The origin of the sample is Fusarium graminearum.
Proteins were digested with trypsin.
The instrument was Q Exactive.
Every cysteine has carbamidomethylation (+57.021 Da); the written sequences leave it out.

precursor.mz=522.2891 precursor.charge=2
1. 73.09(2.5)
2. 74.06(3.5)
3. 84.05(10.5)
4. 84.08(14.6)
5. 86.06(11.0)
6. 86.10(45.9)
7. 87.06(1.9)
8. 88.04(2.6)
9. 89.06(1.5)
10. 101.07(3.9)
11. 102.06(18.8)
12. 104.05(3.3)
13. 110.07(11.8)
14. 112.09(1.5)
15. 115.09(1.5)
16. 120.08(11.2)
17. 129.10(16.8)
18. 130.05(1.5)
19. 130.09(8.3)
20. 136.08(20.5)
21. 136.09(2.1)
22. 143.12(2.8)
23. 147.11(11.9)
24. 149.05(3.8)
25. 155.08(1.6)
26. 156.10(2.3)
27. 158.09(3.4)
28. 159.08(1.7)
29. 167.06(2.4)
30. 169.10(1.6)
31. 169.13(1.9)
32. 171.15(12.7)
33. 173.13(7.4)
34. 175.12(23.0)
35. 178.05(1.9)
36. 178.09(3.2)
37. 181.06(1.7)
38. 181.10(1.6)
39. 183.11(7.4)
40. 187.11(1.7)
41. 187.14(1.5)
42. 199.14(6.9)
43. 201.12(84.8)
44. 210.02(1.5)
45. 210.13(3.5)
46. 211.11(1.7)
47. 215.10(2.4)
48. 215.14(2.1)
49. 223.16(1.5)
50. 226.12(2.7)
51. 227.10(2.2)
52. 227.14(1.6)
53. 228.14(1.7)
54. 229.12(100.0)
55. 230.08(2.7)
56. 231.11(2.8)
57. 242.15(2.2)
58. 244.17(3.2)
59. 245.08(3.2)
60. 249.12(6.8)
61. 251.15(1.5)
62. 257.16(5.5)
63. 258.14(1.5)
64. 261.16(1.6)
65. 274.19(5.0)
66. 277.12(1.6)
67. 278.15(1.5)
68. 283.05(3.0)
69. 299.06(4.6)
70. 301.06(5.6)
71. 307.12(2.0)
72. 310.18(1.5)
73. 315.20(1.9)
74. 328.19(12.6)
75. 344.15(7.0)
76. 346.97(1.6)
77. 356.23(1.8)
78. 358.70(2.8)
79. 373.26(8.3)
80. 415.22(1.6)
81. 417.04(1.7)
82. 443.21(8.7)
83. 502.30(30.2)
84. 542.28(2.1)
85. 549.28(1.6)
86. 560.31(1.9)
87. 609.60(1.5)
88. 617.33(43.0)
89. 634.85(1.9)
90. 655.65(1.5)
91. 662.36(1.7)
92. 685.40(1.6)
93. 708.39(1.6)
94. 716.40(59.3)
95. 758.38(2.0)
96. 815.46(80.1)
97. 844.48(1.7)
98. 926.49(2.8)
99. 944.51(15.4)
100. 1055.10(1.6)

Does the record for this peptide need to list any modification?
The answer is no.

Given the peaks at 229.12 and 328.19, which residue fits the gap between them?
The gap amounts to 99.07; the matching residue is valine (V) at residue mass 99.07.

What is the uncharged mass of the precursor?
In daltons, 1042.564, from (m/z − 1.00728) × 2.

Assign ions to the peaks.
ion	m/z
y1	175.12
y2	274.19
y3	373.26
y4	502.30
y5	617.33
y6	716.40
y6(2+)	358.70
y7	815.46
y8	944.51
b2	229.12
b3	328.19
b5	542.28
y1-NH3	158.09
y2-NH3	257.16
y3-NH3	356.23
b2-H2O	211.11
b3-H2O	310.18
a2	201.12
internal-VV-CO	171.15
internal-VD-CO	187.11
internal-VV	199.14
internal-VD	215.10
internal-DE	245.08
internal-VDE	344.15
internal-EVVD	443.21
immonium E-H2O	84.05
immonium D	88.04
immonium E	102.06
immonium R-NH3	112.09

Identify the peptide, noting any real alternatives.
VEVVDEVVR
Chance of being right: 99%

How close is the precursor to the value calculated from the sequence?
Error in ppm: -2.1 (calculated m/z 522.2902).

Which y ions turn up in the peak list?
y1, y2, y3, y4, y5, y6, y7 and y8.